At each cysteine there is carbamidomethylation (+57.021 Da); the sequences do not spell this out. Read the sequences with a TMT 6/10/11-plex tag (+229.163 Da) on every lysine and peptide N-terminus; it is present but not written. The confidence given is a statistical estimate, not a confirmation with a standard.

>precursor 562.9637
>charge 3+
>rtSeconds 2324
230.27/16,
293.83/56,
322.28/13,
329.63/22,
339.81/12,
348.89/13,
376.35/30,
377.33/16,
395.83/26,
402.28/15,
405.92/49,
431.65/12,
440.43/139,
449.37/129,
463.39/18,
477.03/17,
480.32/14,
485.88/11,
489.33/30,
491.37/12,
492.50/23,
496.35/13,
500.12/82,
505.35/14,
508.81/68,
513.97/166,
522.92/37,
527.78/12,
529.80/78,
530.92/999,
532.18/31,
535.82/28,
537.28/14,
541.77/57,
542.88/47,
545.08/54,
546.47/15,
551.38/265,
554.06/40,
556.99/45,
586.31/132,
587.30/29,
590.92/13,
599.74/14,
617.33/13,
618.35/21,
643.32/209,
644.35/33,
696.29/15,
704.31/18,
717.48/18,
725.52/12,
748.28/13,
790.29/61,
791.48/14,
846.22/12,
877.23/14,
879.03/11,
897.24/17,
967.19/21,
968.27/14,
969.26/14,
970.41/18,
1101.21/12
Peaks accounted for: y5 at 489.33, y6 +P at 586.31, y6^2+ at 293.83, y8 +FG at 790.29, y8^2+ at 395.83, b5^2+ at 405.92, b6^2+ +S at 449.37, b7^2+ +F at 522.92, b8^2+ +G at 551.38, b6-H2O^2+ at 440.43, b7-H2O^2+ at 513.97, y7 or b10^2+ at 643.32, p-H2O^3+ at 556.99, y6 iso1 at 587.30, y8 iso1 at 791.48
Ranking:
- HISENSFGPSGGLR (very strong)
PTMs: only the fixed ones; Elemental formula: C70[13C]4H116N21[15N]O23; Mass error: +0.3 ppm; Intensity explained: 40%; Bonds covered: 5 of 13; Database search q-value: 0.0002; From protein: Tyrosine-protein phosphatase non-receptor type 13 (PTPN13, Q12923); Residues the ladder does not order: H1-N5, S10-R14

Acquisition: Sample: Homo sapiens. Conditions of this sample: run type: fraction series; material: hiPSC-derived pancreatic endocrine cells and adult pancreatic islets (mixed in TMT pool); extract: basic pH reversed-phase peptide fraction. The proteins underwent trypsin digestion. Run on Orbitrap Fusion, fragmented with CID. Expect fragment mass errors of up to 0.5 m/z.